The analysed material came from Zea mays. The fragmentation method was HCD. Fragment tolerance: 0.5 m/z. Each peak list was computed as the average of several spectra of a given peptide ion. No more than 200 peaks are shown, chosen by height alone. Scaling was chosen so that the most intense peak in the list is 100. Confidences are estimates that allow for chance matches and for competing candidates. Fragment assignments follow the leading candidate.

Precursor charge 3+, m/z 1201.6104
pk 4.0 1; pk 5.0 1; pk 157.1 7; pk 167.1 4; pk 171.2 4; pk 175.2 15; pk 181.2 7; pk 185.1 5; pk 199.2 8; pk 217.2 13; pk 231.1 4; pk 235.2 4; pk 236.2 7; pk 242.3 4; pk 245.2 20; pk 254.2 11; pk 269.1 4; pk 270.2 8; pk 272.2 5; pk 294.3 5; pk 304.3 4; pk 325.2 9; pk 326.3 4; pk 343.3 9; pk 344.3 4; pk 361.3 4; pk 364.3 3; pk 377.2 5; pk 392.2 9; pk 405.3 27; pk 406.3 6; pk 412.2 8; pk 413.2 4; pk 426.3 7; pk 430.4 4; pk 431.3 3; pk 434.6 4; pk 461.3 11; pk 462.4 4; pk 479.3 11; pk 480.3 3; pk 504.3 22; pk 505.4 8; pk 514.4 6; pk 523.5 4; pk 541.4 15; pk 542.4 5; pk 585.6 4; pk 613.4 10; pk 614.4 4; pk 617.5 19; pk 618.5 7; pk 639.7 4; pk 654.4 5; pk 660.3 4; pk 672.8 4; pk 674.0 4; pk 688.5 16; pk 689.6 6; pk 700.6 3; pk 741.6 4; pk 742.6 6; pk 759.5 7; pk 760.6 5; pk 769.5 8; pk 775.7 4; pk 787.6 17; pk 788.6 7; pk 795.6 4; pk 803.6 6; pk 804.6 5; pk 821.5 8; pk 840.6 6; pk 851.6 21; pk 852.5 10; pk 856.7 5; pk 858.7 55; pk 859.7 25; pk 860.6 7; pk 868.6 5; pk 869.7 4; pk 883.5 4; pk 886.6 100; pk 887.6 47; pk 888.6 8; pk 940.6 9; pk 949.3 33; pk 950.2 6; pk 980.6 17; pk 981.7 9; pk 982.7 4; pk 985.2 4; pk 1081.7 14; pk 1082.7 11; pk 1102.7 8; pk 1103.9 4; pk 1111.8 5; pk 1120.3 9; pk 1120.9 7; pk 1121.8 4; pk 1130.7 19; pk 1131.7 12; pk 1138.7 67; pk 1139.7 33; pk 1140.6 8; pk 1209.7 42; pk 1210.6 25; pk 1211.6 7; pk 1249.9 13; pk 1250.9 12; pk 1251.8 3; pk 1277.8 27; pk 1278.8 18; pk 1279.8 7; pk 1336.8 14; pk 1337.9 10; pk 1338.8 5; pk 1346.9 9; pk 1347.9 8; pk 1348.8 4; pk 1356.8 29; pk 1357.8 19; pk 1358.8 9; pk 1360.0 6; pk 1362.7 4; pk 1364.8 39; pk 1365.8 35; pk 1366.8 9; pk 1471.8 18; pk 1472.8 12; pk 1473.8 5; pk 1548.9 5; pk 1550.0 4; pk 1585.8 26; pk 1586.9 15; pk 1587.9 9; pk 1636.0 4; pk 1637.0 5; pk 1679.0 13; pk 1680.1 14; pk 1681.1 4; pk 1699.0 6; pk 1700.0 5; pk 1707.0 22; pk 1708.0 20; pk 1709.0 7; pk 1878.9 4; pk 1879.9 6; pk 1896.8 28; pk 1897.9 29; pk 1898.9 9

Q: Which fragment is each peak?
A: 886.6 = b8 | 1138.7 = y10 | 858.7 = a8 | 887.6 = b8 isotope | 1209.7 = y11 | 1364.8 = b12 | 1365.8 = b12 isotope | 1139.7 = y10 isotope | 949.3 = y17 2+ | 1356.8 = y12 | 405.3 = y3 | 1277.8 = b11 | 1585.8 = y14 | 1210.6 = y11 isotope | 504.3 = y4 | 1707.0 = b16 | 851.6 = y7 | 1708.0 = b16 isotope | 1130.7 = b10 | 1357.8 = y12 isotope | 617.5 = y5 | 1278.8 = b11 isotope | 1471.8 = y13 | 980.6 = y8 | 787.6 = b7 | 688.5 = y6 | 541.4 = y9 2+ | 175.2 = y1 | 1586.9 = y14 isotope | 1081.7 = y9 | 1336.8 = a12 | 1472.8 = y13 isotope | 1131.7 = b10 isotope | 1082.7 = y9 isotope | 852.5 = y7 isotope | 613.4 = b5 | 1120.3 = y21 2+ | 1346.9 = b12-H2O | 981.7 = y8 isotope | 769.5 = b7-H2O | 1102.7 = a10 | 270.2 = b2 | 1347.9 = b12-H2O isotope | 505.4 = y4 isotope | 426.3 = y7 2+ | 788.6 = b7 isotope | 759.5 = a7 | 618.5 = y5 isotope | 689.6 = y6 isotope | 1699.0 = y15 | 406.3 = y3 isotope | 514.4 = b4 | 1548.9 = b14 | 1700.0 = y15 isotope | 868.6 = b8-H2O | 1637.0 = b15 isotope | 1636.0 = b15 | 242.3 = a2 | 304.3 = y2 | 614.4 = b5 isotope | 1550.0 = b14 isotope | 700.6 = b6

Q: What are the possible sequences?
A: RLPFVSSVPFFSPSSAPTLNDFAGTEYALVTER, 99%

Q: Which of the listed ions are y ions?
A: y1, y2, y3, y4, y5, y6, y7, y8, y9, y10, y11, y12, y13, y14, y15, y17 and y21.